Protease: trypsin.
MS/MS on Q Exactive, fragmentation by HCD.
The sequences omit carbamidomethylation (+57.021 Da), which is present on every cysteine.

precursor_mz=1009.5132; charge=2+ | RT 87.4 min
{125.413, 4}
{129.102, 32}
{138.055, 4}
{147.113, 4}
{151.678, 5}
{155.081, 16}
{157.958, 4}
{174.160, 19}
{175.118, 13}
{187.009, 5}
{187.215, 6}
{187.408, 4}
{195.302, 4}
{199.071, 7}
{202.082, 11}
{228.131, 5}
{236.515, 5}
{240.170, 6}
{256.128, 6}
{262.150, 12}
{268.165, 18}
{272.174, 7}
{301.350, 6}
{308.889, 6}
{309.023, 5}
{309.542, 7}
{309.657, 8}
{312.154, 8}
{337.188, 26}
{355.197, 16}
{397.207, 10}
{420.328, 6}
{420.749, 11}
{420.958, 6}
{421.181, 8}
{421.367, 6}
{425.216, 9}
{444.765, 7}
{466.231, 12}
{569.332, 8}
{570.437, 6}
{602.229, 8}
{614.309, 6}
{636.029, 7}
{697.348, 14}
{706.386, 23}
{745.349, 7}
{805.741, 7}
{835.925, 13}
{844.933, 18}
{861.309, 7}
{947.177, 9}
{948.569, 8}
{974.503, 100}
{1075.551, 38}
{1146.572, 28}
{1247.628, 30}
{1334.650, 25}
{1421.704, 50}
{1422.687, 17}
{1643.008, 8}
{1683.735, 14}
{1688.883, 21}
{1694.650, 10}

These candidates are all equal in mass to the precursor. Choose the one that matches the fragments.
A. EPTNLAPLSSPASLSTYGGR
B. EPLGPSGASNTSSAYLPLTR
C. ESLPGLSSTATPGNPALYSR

(C)
The b and y ion matches total 1 for A, 2 for B and 12 for C.

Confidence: 0.99
Assigned peaks: internal PG 155.08 | y1+ 175.12 | b2-H2O+ 199.07 | internal TPG 256.13 | y2+ 262.15 | internal LPG 268.17 | b3-H2O+ 312.15 | internal SLPG 355.20 | y3+ 425.22 | b5-H2O+ 466.23 | y6+ 706.39 | y17-H2O++ 835.93 | y17++ 844.93 | y9+ 974.50 | y10+ 1075.55 | y11+ 1146.57 | y12+ 1247.63 | y13+ 1334.65 | y14+ 1421.70 | y17+ 1688.88